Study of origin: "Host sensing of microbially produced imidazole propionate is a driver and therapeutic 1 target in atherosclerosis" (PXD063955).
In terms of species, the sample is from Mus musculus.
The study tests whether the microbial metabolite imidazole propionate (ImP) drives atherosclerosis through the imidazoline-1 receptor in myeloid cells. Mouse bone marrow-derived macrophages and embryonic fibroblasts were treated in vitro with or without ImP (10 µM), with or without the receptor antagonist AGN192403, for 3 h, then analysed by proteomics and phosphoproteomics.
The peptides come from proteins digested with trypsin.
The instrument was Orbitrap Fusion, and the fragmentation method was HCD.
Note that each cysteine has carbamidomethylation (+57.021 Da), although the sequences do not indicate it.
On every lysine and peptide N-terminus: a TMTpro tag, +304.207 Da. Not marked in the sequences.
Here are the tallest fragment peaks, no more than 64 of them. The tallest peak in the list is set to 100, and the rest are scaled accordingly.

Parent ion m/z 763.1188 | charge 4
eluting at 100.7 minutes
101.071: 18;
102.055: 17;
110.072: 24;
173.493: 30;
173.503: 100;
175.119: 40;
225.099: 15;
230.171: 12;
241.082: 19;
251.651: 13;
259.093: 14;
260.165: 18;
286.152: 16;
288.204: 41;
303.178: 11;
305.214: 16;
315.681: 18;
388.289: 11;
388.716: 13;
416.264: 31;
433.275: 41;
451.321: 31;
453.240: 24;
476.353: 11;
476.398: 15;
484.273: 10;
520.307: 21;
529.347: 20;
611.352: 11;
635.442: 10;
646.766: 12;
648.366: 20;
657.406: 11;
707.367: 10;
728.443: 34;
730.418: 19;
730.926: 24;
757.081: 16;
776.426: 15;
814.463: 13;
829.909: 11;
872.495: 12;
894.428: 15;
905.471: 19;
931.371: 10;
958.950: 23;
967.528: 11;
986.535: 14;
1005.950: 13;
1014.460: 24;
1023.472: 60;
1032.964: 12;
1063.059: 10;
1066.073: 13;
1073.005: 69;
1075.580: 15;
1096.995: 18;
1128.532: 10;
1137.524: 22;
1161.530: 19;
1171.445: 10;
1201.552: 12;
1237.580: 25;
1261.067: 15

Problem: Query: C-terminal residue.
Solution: That is arginine (R).

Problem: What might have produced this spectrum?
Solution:
- QSQQEVEEEEREEEEEAQIIQR | confident

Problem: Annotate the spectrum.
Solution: 175.119 y1 | 303.178 y2 | 416.264 y3 | 529.347 y4 | 657.406 y5 | 728.443 y6 | 986.535 y8 | 829.909 y13^2 | 894.428 y14^2 | 958.950 y15^2 | 1023.472 y16^2 | 1073.005 y17^2 | 1137.524 y18^2 | 1201.552 y19^2 | 433.275 b1 | 520.307 b2 | 648.366 b3 | 776.426 b4 | 905.471 b5 | 1096.995 b15^2 | 1261.067 b18^2 | 286.152 y2-17 | 1014.460 y16-18^2 | 1128.532 y18-18^2 | 241.082 internal EE-18 | 259.093 internal EE | 101.071 immonium Q | 102.055 immonium E | 305.214 tag ion

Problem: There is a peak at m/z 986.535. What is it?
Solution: Assignment for m/z 986.535: y8, i.e. the last 8 residues (EEAQIIQR), charge 1+.

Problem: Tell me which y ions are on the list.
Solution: y1, y2, y3, y4, y5, y6, y8, y13, y14, y15, y16, y17, y18 and y19.

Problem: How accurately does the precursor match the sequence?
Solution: The calculated m/z is 763.1184, so the error is +0.5 ppm.

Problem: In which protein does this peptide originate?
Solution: Something about silencing protein 10 (Utp3, Q9JI13), residues 145 to 166.